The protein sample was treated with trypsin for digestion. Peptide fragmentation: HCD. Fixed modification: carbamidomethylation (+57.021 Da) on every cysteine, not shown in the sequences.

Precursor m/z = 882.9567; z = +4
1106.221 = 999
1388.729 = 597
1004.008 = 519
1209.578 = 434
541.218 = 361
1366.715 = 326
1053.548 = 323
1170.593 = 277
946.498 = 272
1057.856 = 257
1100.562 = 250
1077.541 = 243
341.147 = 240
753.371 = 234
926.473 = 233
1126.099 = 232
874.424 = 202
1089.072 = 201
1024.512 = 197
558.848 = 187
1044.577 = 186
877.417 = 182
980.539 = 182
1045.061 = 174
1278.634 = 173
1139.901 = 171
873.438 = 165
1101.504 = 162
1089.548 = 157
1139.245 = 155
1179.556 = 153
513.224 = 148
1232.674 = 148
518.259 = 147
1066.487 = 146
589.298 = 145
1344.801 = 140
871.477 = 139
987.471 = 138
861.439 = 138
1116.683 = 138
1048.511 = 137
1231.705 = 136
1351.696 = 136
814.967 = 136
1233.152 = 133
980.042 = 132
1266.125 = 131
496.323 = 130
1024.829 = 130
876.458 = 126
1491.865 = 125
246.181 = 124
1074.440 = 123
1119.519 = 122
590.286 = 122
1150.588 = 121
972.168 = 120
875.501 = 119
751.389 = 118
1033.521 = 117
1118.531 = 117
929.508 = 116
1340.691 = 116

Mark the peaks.
246.181 → y2
496.323 → y4
558.848 → y9²⁺
590.286 → b13²⁺
753.371 → b7
814.967 → y13²⁺
875.501 → y7
929.508 → y15²⁺
980.042 → y16²⁺
980.539 → y16²⁺ iso1
1044.577 → y17²⁺
1106.221 → y30³⁺
1116.683 → y9
1126.099 → y18²⁺
1139.245 → y31³⁺
1179.556 → b13
1231.705 → y10
1278.634 → b14
1344.801 → y11
1388.729 → y25²⁺
1491.865 → y12

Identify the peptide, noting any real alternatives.
LVSGMQHPGSAGGVYETTQHFIDIKEHLHIVK
Confidence: confident, 99%
Not ruled out: none